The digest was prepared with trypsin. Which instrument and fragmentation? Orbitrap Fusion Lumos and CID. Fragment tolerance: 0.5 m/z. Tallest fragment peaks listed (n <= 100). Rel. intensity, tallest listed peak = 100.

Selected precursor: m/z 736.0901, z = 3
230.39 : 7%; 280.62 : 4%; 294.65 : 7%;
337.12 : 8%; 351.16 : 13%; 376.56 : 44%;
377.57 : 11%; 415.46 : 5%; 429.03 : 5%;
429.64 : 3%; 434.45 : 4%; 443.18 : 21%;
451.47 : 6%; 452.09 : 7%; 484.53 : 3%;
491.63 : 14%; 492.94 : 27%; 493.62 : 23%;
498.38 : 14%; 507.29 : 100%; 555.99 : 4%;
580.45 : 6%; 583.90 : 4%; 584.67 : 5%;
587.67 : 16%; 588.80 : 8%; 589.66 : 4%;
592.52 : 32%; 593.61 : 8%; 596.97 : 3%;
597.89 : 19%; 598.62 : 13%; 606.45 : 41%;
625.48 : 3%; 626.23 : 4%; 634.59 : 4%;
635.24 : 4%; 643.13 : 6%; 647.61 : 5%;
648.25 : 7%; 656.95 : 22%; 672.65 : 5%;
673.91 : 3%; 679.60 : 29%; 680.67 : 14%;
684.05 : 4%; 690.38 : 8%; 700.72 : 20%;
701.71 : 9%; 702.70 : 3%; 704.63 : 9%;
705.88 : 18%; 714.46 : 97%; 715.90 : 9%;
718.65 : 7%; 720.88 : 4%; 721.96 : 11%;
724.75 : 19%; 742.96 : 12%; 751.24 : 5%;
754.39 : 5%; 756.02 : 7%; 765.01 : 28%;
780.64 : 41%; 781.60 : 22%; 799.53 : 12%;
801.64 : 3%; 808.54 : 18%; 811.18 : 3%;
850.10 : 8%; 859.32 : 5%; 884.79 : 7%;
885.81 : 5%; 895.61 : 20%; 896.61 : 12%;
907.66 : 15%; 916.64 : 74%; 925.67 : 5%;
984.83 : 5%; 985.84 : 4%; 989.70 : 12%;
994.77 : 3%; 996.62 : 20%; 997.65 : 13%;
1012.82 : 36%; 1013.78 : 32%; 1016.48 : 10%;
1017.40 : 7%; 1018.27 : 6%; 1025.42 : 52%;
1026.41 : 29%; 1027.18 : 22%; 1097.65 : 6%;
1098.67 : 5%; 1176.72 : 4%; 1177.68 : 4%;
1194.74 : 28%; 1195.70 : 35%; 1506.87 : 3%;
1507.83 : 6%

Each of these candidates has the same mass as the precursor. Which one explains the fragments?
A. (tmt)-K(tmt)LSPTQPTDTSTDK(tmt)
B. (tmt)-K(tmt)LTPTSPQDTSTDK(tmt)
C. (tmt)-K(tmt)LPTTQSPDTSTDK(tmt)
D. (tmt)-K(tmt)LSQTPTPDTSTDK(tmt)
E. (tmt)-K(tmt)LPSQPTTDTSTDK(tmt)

(tmt)-K(tmt)LPSQPTTDTSTDK(tmt), option E. How many b and y ions match? 17 for A, 12 for B, 11 for C, 12 for D and 20 for E.

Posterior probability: 0.99
Peak labels:
* 351.16 = b2^2
* 376.56 = y1
* 377.57 = y1 isotope
* 443.18 = b4^2
* 507.29 = b5^2
* 587.67 = b1
* 592.52 = y3
* 593.61 = y3 isotope
* 597.89 = y9^2
* 672.65 = a2
* 679.60 = y4
* 680.67 = y4 isotope
* 700.72 = b2
* 701.71 = b2 isotope
* 780.64 = y5
* 781.60 = y5 isotope
* 884.79 = b4
* 895.61 = y6
* 896.61 = y6 isotope
* 984.83 = a5
* 994.77 = b5-18
* 996.62 = y7
* 997.65 = y7 isotope
* 1012.82 = b5
* 1097.65 = y8
* 1098.67 = y8 isotope
* 1176.72 = y9-18
* 1194.74 = y9
* 1506.87 = y12